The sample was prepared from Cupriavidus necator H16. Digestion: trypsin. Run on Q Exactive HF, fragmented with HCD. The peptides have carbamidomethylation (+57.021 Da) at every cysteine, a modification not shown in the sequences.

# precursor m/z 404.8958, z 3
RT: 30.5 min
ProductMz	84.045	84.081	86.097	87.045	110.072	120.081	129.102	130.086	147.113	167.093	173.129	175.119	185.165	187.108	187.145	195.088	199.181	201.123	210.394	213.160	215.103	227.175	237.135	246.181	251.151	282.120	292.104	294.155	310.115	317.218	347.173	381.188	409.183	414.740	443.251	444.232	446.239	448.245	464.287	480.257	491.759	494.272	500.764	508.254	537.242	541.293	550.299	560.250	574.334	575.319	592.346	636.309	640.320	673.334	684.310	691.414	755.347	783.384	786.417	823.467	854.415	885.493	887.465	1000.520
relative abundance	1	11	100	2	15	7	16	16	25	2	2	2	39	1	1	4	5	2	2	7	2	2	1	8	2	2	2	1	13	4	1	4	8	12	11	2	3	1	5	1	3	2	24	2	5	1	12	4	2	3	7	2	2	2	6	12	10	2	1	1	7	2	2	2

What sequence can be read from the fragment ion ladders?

From precursor m/z 404.8958 and charge 3+, the neutral mass comes to 1211.666 Da.

y-ion ladder, read starting at the C-terminus, from H2O plus a proton (19.018):
y1 147.113: +128.095 = K
y2 246.181: +99.068 = V
y3 317.218: +71.037 = A
y4 464.287: +147.069 = F
y5 592.346: +128.059 = Q
y6 691.414: +99.068 = V
y8 885.493: +194.079 = a gap that may be G + H (this step gives no order)
y9 1000.520: +115.027 = D
The gap from the last y ion to the whole peptide (MH+) is 212.15, which corresponds to a gap that may be L/I + V (this step gives no order)

Partial sequence: <gap 212.15>D<gap 194.079>VQFAVK.

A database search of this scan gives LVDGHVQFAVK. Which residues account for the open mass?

LV weighs 212.152, for the gap of 212.15.
GH weighs 194.080, for the gap of 194.079.
The whole peptide comes to 1211.666 Da, against 1211.666 measured.

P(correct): 0.99
What each peak is: 147.113 y1; 246.181 y2; 317.218 y3; 464.287 y4; 592.346 y5; 691.414 y6; 414.740 y7 2+; 885.493 y8; 443.251 y8 2+; 1000.520 y9; 500.764 y9 2+; 550.299 y10 2+; 213.160 b2; 129.102 y1-H2O; 130.086 y1-NH3; 575.319 y5-NH3; 491.759 y9-H2O 2+; 541.293 y10-H2O 2+; 185.165 a2; 167.093 internal GH-CO; 187.108 internal VD-CO; 195.088 internal GH; 215.103 internal VD; 237.135 internal HV; 294.155 internal GHV; 310.115 internal DGH; 347.173 internal QFA; 409.183 internal VDGH; 446.239 internal VQFA; 84.045 immonium Q-NH3; 84.081 immonium K-NH3; 86.097 immonium L/I; 110.072 immonium H; 120.081 immonium F